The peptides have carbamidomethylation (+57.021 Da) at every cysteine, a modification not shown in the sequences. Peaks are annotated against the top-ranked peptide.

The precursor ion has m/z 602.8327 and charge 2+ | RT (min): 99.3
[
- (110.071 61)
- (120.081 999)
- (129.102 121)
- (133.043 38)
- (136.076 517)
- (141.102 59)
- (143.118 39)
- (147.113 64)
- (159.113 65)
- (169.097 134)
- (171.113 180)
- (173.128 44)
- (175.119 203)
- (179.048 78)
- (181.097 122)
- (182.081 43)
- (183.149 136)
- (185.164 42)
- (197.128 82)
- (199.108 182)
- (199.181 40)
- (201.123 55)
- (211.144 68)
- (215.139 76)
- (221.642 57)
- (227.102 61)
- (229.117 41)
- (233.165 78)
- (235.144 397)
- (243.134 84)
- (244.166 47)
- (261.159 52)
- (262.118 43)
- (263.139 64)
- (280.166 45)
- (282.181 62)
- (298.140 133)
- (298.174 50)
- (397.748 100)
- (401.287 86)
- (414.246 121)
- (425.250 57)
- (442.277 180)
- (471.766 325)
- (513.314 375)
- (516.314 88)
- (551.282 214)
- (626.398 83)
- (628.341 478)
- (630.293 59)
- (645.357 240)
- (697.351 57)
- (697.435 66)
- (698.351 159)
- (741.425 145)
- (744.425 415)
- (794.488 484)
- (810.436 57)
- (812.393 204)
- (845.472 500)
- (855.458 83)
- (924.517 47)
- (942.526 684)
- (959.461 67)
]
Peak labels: {"175.119": "y1", "401.287": "y3", "516.314": "y4", "645.357": "y5", "744.425": "y6", "845.472": "y7", "942.526": "y8", "471.766": "y8++", "263.139": "b2", "924.517": "y8-H2O", "235.144": "a2", "171.113": "internal-PT-CO", "173.128": "internal-TV-CO", "181.097": "internal-PT-H2O", "197.128": "internal-VP", "199.108": "internal-PT", "201.123": "internal-TV", "229.117": "internal-VE", "280.166": "internal-VPT-H2O", "298.174": "internal-VPT", "136.076": "imm Y"}
Interpretation: YVPTVEDILR
Estimated probability: 99%
Modified residues: none
Mass error: +0.8 ppm
Bond coverage: 7 of 9
Neutral mass: 1203.651 Da
Order not fixed by the main ion series: Y1-V2

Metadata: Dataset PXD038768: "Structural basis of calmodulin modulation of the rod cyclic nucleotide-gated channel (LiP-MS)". The sample was prepared from Bos taurus. For digestion, trypsin was used. Run on Orbitrap Exploris 480, fragmented with HCD.